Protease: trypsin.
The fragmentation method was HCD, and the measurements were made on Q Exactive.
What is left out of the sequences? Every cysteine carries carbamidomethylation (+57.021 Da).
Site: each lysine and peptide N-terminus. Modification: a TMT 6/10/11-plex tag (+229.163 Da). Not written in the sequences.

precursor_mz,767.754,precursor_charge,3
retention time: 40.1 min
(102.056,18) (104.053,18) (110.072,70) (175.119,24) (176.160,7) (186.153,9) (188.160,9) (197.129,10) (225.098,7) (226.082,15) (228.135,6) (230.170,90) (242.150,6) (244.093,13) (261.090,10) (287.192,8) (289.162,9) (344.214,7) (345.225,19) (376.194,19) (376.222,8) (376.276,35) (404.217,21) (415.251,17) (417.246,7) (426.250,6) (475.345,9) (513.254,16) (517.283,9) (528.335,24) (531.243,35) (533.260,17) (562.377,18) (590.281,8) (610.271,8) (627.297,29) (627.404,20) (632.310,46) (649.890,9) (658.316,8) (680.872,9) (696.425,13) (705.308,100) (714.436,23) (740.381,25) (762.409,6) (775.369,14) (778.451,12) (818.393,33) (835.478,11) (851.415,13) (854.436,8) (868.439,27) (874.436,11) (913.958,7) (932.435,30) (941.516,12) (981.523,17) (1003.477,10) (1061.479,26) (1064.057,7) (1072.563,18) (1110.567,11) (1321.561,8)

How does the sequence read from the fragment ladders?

With a charge of 3+, the precursor at m/z 767.754 amounts to 2300.240 Da as a neutral molecule.

y ions, from the C-terminus, starting at water plus a proton (19.018):
y1 376.276: +357.258 = K(+229.16)
y2 475.345: +99.069 = V
y3 562.377: +87.032 = S
y5 778.451: +216.074 = maybe D + T, or E + S; order not shown
y6 941.516: +163.065 = Y
What is left from the last y ion to MH+: 1359.73 = a gap of unknown composition

b series | from N-terminus | start H+ (1.007):
b1 287.192: +286.185 = G with the terminal +229.16
b3 517.283: +230.091 = maybe E + T, or M + V; order not shown
b4 632.310: +115.027 = D
b5 775.369: +143.059 = E(+14.02)
b6 874.436: +99.067 = V
b7 1003.477: +129.041 = E

Across the two ladders, b 1003.477 to the complement of y 941.516: 357.26 = K(+229.16)

These singly charged ions give only part of the sequence: G{230.091}DE[Methyl]VEKY{216.074}SVK.

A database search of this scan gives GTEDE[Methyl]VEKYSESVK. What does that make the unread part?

230.091 Da is TE, whose residues add up to 230.090.
216.074 Da is SE, whose residues add up to 216.075.
The whole peptide comes to 2300.236 Da, against 2300.240 measured.

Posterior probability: 90%
Peak annotations: 102.056 imm E, 230.170 intact tag, 287.192 b1, 376.276 y1, 475.345 y2, 517.283 b3, 562.377 y3, 632.310 b4, 649.890 y7^2+, 680.872 b8^2+, 762.409 b9^2+, 775.369 b5, 778.451 y5, 835.478 y10^2+, 874.436 b6, 913.958 b12^2+, 941.516 y6, 1003.477 b7